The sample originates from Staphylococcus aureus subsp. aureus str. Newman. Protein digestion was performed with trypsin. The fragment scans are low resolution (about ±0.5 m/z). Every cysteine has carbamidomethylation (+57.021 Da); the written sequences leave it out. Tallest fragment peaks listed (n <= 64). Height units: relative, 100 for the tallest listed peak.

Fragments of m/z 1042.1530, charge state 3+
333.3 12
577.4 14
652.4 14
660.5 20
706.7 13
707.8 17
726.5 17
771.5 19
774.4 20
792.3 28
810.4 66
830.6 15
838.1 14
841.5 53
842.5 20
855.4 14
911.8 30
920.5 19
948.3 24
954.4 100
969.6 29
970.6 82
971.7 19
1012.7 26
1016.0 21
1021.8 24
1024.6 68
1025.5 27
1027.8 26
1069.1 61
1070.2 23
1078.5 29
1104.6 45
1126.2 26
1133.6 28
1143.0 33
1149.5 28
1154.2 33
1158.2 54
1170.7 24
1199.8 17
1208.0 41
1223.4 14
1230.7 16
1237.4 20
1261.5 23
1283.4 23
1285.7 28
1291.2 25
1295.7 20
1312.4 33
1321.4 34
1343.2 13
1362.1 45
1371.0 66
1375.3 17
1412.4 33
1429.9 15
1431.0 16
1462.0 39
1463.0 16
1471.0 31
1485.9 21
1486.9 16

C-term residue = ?
It is arginine (R).

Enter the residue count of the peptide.
26 residues long.

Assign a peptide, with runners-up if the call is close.
R[Label:13C(6)15N(4)]QDEIGTPYCVTFDFDSLEDNQVTVR[Label:13C(6)15N(4)]
How sure: almost certain, 99%

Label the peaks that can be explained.
b5 (652.4), y6 (726.5), y13^2 (774.4), b7 (810.4), b14-H2O^2 (838.1), y7 (841.5), y7 isotope (842.5), b15^2 (920.5), y16^2 (948.3), y8 (970.6), y8 isotope (971.7), b17-H2O^2 (1012.7), b17^2 (1021.8), y17^2 (1027.8), b18-H2O^2 (1069.1), b19-H2O^2 (1133.6), b19^2 (1143.0), y19^2 (1158.2), y10 (1170.7), y20-H2O^2 or b20^2 (1199.8), b10 (1230.7), y21^2 (1237.4), y11 (1285.7), b22^2 (1321.4), b23^2 (1371.0), b24-H2O^2 (1412.4), b25^2 (1471.0)

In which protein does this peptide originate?
Glycine--tRNA ligase (glyQS, A6QHA8), residues 413 to 438.

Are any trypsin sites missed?
No.

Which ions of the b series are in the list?
b5, b7, b10, b15, b17, b19, b22, b23 and b25.